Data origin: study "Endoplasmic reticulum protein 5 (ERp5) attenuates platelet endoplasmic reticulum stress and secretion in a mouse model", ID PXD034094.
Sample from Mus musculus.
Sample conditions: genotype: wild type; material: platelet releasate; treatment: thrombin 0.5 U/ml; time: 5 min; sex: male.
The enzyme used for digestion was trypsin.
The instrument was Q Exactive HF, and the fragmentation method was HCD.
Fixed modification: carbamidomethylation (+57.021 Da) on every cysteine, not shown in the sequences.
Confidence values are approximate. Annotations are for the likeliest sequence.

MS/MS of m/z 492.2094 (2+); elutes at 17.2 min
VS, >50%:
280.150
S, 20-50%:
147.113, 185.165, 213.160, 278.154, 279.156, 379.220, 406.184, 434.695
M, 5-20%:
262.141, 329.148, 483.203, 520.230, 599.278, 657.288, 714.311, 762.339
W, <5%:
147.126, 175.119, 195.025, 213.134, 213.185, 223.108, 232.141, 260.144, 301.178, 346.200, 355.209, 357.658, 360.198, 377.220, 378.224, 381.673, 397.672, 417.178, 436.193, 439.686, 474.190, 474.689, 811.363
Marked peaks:
- 434.695: y8^2
- 406.184: y7^2
- 329.148: y5^2
- 520.230: y4
- 714.311: y6
- 483.203: precursor-H2O^2
- 657.288: y5
- 360.198: y3
- 232.141: y2
- 175.119: y1
- 357.658: y6^2
- 811.363: y7
- 397.672: y7-NH3^2
Ranking:
#1 DGPGHCQGR | 99%
Elemental formula: C37H58N16O14S
Backbone bonds with an ion: 8 of 8
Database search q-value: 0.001
Precursor neutral mass: 982.404 Da
Order not fixed by the main ion series: none